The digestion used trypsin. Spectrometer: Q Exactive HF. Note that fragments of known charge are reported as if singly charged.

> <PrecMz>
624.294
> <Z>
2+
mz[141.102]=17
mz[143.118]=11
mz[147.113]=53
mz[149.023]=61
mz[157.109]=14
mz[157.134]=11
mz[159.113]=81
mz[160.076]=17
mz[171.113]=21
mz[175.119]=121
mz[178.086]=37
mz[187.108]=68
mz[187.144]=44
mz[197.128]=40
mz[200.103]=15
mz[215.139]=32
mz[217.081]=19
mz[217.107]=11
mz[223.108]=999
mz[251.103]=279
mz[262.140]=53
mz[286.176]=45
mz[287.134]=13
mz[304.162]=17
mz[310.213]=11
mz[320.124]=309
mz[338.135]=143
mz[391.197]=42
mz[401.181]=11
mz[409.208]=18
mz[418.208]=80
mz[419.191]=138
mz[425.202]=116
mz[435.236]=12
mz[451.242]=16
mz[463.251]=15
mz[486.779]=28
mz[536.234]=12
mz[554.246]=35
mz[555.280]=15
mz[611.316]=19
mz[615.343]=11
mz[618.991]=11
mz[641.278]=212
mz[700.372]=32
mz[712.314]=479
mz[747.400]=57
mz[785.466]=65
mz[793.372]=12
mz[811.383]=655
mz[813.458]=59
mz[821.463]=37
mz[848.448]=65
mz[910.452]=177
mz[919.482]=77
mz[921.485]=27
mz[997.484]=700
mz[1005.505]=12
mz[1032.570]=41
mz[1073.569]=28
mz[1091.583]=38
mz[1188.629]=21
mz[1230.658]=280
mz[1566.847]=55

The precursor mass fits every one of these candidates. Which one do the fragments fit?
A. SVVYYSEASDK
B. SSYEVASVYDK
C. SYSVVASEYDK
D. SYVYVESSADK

Candidate C. b and y ions that find a matching peak: 4 for A, 6 for B, 11 for C and 4 for D.

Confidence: very high
Interpreted peaks: 143.118 is internal VA-CO | 147.113 is y1+ | 159.113 is internal SV-CO | 171.113 is internal VA | 187.108 is internal SV | 217.081 is internal SE | 223.108 is a2+ | 251.103 is b2+ | 262.140 is y2+ | 286.176 is internal SVV | 320.124 is b3-H2O+ | 338.135 is b3+ | 419.191 is b4-H2O+ | 425.202 is y3+ | 536.234 is y4-H2O+ | 554.246 is y4+ | 641.278 is y5+ | 712.314 is y6+ | 793.372 is y7-H2O+ | 811.383 is y7+ | 910.452 is y8+ | 997.484 is y9+